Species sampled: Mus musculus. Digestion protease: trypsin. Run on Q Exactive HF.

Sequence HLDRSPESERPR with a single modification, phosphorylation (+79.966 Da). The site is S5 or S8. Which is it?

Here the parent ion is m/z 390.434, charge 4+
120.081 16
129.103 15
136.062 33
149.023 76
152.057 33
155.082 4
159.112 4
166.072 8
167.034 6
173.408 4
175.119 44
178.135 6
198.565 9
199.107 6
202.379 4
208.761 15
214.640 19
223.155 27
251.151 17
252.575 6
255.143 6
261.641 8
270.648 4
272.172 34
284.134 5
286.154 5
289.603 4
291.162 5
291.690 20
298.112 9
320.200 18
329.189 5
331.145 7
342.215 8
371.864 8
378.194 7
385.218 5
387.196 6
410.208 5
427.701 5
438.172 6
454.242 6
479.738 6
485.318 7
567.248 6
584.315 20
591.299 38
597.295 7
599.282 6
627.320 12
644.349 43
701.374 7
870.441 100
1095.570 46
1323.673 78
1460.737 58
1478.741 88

The site of modification is S5; the peptide is HLDRS(+79.97)PESERPR. The evidence from y(6)++ at 387.196, y(5)+ at 644.349 and y(7)+ at 870.441 fits S5 and not S8.

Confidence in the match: 99%
Assigned peaks: 175.119 is y(1)+; 214.640 is y(3)++; 223.155 is a(2)+; 251.151 is b(2)+; 255.143 is y(2)-NH3+; 261.641 is b(4)++; 270.648 is y(4)-NH3++; 272.172 is y(2)+; 286.154 is ER internal; 378.194 is y(6)-H2O++; 385.218 is LDR internal; 387.196 is y(6)++; 591.299 is b(5)-H3PO4+; 599.282 is PESER internal; 627.320 is y(5)-NH3+; 644.349 is y(5)+; 870.441 is y(7)+; 1095.570 is y(9)-H3PO4+; 1323.673 is y(11)-H3PO4+